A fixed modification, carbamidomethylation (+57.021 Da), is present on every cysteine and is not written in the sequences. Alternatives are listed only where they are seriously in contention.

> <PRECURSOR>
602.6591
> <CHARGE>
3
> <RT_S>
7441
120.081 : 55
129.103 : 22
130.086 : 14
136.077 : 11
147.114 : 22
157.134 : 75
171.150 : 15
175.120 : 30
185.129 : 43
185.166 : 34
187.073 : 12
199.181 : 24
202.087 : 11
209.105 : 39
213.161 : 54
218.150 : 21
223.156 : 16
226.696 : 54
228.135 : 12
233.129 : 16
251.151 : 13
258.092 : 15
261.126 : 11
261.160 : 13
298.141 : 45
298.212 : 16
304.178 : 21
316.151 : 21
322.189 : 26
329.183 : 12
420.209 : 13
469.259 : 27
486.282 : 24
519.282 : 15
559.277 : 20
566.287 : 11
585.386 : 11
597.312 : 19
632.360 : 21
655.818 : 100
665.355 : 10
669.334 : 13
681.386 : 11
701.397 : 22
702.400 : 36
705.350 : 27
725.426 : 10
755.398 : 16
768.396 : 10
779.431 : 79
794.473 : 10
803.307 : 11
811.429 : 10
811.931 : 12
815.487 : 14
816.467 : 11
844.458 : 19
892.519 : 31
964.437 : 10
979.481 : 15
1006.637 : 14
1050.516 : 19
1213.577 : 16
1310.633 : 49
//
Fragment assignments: 147.114 -> y1 +K, 218.150 -> y2 +A, 559.277 -> y5 +PDE, 979.481 -> y9, 1050.516 -> y10 +A, 1213.577 -> y11 +Y, 1310.633 -> y12 +P, 655.818 -> y12++, 705.350 -> y13++ +V, 811.429 -> y15++ +IV, 185.129 -> b2 +AL, 298.212 -> b3 +I, 129.103 -> y1-H2O, 130.086 -> y1-NH3, 329.183 -> y3-H2O, 157.134 -> a2, 136.077 -> immonium Y, 811.931 -> y15++ iso1
Candidate: ALIVVPYAEGVIPDEAK with a sodium ion in place of a proton (+21.982 Da); the site is not settled - fairly confident
Protein: Serine/arginine-rich splicing factor 11 (SRSF11, Q05519)
Observed mass: 1804.955 Da

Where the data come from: The origin of the sample is Homo sapiens. The sample: strain: HEK293T; material: nuclear extract; extract: pull-down with biotinylated G4-containing core promoter DNA; treatment: vehicle (DMSO). Digest: trypsin. Recorded with HCD fragmentation (instrument: Orbitrap Exploris 480).